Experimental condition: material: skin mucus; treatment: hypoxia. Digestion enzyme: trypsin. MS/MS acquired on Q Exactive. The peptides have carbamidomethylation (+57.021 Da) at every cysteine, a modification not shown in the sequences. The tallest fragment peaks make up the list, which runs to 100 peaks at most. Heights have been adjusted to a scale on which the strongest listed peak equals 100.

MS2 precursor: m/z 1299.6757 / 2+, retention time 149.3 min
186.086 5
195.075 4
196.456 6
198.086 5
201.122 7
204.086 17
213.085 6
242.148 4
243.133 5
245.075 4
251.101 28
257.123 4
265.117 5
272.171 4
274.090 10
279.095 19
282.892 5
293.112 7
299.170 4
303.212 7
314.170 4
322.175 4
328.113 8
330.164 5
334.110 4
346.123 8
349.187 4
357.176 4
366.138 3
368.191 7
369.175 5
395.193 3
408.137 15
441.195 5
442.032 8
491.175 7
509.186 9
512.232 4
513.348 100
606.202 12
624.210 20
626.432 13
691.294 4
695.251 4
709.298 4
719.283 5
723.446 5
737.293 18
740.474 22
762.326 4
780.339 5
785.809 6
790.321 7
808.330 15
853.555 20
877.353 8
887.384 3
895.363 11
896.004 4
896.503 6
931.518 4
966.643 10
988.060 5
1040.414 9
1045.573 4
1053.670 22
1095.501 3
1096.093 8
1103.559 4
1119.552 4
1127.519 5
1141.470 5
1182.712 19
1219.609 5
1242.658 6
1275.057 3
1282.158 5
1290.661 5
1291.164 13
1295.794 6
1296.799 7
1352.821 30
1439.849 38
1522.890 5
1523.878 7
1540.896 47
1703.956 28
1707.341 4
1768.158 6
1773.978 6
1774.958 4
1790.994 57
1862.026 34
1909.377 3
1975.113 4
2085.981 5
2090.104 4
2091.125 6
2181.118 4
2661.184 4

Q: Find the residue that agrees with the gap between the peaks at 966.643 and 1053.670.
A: A difference of 87.027 is observed; it matches serine (S), residue mass 87.032.

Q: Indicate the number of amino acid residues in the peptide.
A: Residues: 23.

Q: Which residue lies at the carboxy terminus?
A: R, that is, arginine.

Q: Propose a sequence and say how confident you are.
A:
1) DYETDLASYTSGLESLLNIPIKR [90%]

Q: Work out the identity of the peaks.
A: 201.122 (int. SL), 243.133 (int. LE), 251.101 (a2), 265.117 (int. YT), 279.095 (b2), 293.112 (int. YE), 303.212 (y2), 328.113 (int. ETD-H2O), 330.164 (int. TDL), 346.123 (int. ETD), 408.137 (b3), 491.175 (b4-H2O), 509.186 (b4), 513.348 (y4), 606.202 (b5-H2O), 624.210 (b5), 626.432 (y5), 709.298 (a6), 719.283 (b6-H2O), 723.446 (y6-NH3), 737.293 (b6), 740.474 (y6), 780.339 (a7), 790.321 (b7-H2O), 808.330 (b7), 853.555 (y7), 877.353 (b8-H2O), 895.363 (b8), 896.004 (y16 2+), 896.503 (y16 2+ isotope), 931.518 (y17 2+), 966.643 (y8), 988.060 (y18 2+), 1040.414 (b9-H2O), 1045.573 (y19 2+), 1053.670 (y9), 1096.093 (y20 2+), 1141.470 (b10-H2O), 1182.712 (y10), 1290.661 (prec-H2O 2+), 1291.164 (prec-H2O 2+ isotope), 1295.794 (y11), 1296.799 (y11 isotope), 1352.821 (y12), 1439.849 (y13), 1522.890 (y14-H2O), 1523.878 (y14-NH3), 1540.896 (y14), 1703.956 (y15), 1773.978 (y16-NH3), 1790.994 (y16), 1862.026 (y17), 1975.113 (y18), 2085.981 (b19)